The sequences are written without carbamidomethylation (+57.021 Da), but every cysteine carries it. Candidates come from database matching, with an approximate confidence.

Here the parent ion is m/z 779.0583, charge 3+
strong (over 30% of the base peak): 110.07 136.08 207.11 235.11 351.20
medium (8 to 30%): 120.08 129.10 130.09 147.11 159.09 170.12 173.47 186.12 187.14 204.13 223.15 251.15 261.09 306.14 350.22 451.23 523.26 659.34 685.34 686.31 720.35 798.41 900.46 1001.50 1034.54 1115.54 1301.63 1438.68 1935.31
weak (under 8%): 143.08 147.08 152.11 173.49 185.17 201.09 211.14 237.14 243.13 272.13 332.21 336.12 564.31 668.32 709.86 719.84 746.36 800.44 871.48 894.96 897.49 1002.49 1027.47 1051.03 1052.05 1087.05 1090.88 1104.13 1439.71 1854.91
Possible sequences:
  YAAELHLVHWNTK(+86.04)YGDFGK - probable
Mods: hydroxyisobutyrylation on K13 | Elemental formula: C110H155N27O30 | Calculated mass: 2334.1433 Da | Intensity explained: 71% | Bonds covered: 14 of 18 | From protein: Carbonic anhydrase 2 (Ca2, P00920) | Position in protein: 114-132 | Protein's organism: Mus musculus | Measured neutral mass: 2334.153 Da
Matched peaks: 147.11 is y1, 204.13 is y2, 351.20 is y3, 523.26 is y5, 686.31 is y6, 900.46 is y7, 1001.50 is y8, 1115.54 is y9, 1301.63 is y10, 1438.68 is y11, 719.84 is y11^2+, 1051.03 is y17^2+, 235.11 is b2, 306.14 is b3, 685.34 is b6, 798.41 is b7, 897.49 is b8, 1034.54 is b9, 129.10 is y1-18, 130.09 is y1-17, 186.12 is y2-18, 207.11 is a2, 143.08 is internal AA, 201.09 is internal AE, 223.15 is internal LH-28, 237.14 is internal VH, 243.13 is internal EL, 251.15 is internal LH, 272.13 is internal AAE, 336.12 is internal YGD, 451.23 is internal AELH, 110.07 is imm. H, 120.08 is imm. F, 136.08 is imm. Y, 159.09 is imm. W

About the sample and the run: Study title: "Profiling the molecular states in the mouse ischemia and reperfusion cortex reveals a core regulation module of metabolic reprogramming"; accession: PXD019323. The sample was obtained from Mus musculus. Digestion of the proteins employed trypsin. Instrument: Q Exactive Plus, HCD.